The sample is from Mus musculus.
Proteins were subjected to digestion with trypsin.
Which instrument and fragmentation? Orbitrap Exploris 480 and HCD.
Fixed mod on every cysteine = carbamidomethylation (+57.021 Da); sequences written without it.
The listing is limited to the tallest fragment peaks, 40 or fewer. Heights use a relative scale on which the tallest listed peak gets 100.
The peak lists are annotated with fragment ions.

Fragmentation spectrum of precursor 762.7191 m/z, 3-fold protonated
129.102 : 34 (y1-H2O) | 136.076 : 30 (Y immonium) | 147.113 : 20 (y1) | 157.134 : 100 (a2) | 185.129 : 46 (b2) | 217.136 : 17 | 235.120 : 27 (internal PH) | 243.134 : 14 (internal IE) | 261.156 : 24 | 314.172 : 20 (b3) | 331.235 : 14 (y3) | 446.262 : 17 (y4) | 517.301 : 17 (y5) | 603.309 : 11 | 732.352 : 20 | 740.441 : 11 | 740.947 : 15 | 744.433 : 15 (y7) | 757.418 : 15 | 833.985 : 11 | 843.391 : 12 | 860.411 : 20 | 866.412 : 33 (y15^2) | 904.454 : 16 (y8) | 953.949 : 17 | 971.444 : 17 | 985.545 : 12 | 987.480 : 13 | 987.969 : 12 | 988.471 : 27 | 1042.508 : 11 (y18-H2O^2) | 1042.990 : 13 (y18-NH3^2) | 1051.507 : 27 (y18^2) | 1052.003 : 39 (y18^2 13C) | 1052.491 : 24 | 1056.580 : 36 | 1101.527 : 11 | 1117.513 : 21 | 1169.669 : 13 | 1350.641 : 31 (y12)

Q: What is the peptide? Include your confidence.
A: AIELQPHFPDAYCNLAN[Deamidated]ALK
Chance of being right: 90%